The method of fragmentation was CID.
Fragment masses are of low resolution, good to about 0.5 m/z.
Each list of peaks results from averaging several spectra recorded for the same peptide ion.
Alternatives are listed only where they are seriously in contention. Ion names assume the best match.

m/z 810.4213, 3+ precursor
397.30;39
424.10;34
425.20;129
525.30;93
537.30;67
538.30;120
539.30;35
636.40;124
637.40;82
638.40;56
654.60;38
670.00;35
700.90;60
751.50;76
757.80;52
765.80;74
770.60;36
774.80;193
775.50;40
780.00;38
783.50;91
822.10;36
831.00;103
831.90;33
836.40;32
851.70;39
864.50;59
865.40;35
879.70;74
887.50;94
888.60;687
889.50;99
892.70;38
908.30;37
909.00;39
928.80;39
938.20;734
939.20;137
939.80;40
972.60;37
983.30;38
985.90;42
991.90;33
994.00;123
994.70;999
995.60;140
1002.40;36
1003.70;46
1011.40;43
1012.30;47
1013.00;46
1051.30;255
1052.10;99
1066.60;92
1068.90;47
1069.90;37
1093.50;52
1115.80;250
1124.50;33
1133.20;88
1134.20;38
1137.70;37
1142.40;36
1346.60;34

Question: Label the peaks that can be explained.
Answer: 425.20 b4-NH3; 525.30 y4; 537.30 b5-H2O; 538.30 b5-NH3; 539.30 b5-NH3 M+1; 636.40 b6-H2O; 774.80 y14²⁺; 831.00 y15²⁺; 851.70 y7; 864.50 b8-H2O; 887.50 b17-H2O²⁺; 888.60 y16²⁺; 938.20 y17²⁺; 994.70 y18²⁺; 1051.30 y19²⁺; 1066.60 y10; 1115.80 y20²⁺; 1133.20 b21-H2O²⁺; 1137.70 y11

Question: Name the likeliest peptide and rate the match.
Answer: QAEILVDIC[Carbamidomethyl]SYAGTGNVLHIQK [almost certain, 99%]

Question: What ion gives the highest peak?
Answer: m/z 994.70 corresponds to y18²⁺, i.e. the last 18 residues (LVDICSYAGTGNVLHIQK), charge 2+.

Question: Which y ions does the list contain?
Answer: y4, y7, y10, y11, y14, y15, y16, y17, y18, y19 and y20.

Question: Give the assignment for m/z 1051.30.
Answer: Peak m/z 1051.30 -> y19²⁺: the last 19 residues (ILVDICSYAGTGNVLHIQK), charge 2+.